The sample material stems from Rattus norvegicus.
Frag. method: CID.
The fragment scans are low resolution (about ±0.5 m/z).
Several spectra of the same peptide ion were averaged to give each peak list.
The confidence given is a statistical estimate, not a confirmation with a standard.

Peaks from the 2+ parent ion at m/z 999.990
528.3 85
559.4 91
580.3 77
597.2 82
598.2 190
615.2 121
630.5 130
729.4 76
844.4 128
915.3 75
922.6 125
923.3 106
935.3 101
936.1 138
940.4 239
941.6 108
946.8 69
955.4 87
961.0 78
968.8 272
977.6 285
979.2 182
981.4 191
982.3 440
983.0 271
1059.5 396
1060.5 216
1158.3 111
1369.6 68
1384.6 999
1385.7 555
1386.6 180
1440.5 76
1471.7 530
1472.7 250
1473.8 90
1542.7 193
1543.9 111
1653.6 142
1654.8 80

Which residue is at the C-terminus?
The residue is lysine (K).

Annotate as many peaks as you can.
y5 (559.4) | y7 (729.4) | y8 (844.4) | y9 (915.3) | y11 (1059.5) | y12^2 (580.3) | y14 (1384.6) | y15 (1471.7) | y16 (1542.7) | b6 (528.3) | b7 (615.2) | b10 (940.4) | b15 (1369.6) | b16 (1440.5) | b18 (1653.6) | y20-H2O^2 (955.4) | b7-H2O (597.2) | b7-NH3 (598.2) | b10-NH3 (923.3) | b10 M+1 (941.6) | y11 M+1 (1060.5) | y14 M+1 (1385.7) | y15 M+1 (1472.7)

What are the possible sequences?
AENAAASPEVGSADVANVAQK
Certainty: 99%

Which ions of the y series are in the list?
y5, y7, y8, y9, y11, y12, y14, y15 and y16.

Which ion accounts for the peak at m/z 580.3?
m/z: 580.3 | Ion: y12^2 | Description: the last 12 residues (VGSADVANVAQK), charge 2+

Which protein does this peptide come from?
WASH complex subunit 2 (Washc2, Q80X08), residues 738 to 758.